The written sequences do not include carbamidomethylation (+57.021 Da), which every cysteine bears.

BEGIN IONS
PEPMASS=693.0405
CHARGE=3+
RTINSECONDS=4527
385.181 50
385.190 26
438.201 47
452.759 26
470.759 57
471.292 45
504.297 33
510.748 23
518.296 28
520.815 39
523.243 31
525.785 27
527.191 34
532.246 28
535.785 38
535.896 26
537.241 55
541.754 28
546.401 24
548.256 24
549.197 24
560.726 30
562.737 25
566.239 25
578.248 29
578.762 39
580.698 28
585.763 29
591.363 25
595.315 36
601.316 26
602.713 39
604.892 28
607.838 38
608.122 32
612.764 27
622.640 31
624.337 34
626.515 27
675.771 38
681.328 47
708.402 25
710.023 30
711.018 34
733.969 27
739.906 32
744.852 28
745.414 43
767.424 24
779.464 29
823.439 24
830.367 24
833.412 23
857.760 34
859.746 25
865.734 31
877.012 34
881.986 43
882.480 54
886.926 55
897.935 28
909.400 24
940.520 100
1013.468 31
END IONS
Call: NSIPWTPLVQPVCLPNIK isolated at M+1 - long shot, 15% or NSIPWTPLVQ[+0.9840]PVCLPNIK - long shot, 10%
Measured neutral mass: 2076.100 Da (M+1 peak)
Matched peaks for the first candidate: {"471.292": "y4", "940.520": "y8", "470.759": "y8 2+", "681.328": "b6-H2O"}

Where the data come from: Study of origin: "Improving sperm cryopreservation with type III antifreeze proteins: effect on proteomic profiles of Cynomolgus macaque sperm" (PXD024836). Sample details: organism: Macaca fascicularis; material: sperm. Protease for the digest: trypsin. The instrument in this experiment was timsTOF Pro.